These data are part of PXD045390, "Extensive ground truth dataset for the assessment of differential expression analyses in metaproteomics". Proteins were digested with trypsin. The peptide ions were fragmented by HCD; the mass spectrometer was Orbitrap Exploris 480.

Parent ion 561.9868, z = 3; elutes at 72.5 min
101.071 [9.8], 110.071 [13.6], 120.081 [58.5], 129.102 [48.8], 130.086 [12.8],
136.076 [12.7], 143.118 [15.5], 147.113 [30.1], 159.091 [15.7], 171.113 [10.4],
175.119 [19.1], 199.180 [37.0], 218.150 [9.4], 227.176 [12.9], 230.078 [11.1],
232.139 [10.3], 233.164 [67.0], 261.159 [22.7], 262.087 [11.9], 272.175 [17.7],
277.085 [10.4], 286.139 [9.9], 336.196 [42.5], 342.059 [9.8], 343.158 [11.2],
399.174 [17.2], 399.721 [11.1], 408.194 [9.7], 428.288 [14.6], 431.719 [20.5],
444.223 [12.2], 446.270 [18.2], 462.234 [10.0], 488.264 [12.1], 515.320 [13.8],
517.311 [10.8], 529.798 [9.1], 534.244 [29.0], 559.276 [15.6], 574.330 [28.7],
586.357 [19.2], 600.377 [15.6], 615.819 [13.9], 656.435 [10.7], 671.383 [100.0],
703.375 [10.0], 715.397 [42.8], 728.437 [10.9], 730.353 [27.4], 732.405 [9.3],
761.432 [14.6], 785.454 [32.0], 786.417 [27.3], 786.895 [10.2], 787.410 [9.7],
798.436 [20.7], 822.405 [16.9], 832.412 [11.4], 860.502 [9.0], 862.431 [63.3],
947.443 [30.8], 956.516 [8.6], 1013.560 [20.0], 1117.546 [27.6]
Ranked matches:
1) KLSGTIQGIDPGAGLTR [0.99]
Mods: none
Elemental formula: C72H126N22O24
Precursor mass error: +4.2 ppm
Explained intensity: 27%
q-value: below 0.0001
Neutral mass: 1682.939 Da
Stretches of unproven order: K1-I6, G14-T16
What each peak is: 671.383: y7 | 336.196: y7^2 | 785.454: b8 | 574.330: y6 | 786.417: y8 | 1013.560: b10 | 175.119: y1 | 446.270: y4 | 600.377: b6 | 728.437: b7 | 517.311: y5 | 286.139: int GID | 101.071: imm Q | 956.516: y10
Probable second peptide in the scan: FLM(+15.99)EASPLAK (2+), giving 147.113: y1 | 218.150: y2 | 261.159: b2 | 408.194: b3 | 428.288: y4 | 515.320: y5 | 586.357: y6 | 715.397: y7 | 862.431: y8